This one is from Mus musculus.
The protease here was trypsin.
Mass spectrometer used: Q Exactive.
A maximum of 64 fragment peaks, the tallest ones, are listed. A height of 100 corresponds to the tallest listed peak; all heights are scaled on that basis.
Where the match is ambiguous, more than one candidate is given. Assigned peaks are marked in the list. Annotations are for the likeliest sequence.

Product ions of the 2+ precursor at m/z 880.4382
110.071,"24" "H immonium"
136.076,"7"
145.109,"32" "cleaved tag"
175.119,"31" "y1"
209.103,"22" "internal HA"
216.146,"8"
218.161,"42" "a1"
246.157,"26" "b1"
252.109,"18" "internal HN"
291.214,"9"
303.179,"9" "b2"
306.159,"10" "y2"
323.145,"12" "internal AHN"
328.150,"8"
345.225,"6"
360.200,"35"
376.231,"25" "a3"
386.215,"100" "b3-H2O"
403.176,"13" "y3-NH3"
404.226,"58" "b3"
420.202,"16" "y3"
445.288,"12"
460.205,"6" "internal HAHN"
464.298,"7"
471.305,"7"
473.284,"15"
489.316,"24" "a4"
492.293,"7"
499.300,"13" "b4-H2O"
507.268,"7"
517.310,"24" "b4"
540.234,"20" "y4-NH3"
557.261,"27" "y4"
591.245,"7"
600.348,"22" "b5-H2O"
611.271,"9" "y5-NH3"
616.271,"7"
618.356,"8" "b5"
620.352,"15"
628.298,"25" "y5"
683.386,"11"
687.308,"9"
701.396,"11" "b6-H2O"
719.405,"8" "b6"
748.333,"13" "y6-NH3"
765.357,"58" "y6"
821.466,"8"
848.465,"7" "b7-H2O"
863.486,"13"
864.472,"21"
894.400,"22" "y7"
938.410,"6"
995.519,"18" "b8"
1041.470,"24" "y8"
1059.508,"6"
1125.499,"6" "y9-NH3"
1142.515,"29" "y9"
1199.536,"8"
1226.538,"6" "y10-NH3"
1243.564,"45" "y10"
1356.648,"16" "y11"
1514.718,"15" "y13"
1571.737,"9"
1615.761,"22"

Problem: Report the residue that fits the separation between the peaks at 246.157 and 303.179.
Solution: With a residue mass of 57.021, glycine (G) matches the gap of 57.022.

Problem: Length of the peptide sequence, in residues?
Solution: 14 residues.

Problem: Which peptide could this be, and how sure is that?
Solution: (itraq4)-TGTITTFEHAHNMR, firm, 99%

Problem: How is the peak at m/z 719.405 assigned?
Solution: m/z 719.405, ion b6, the first 6 residues (TGTITT), charge 1+.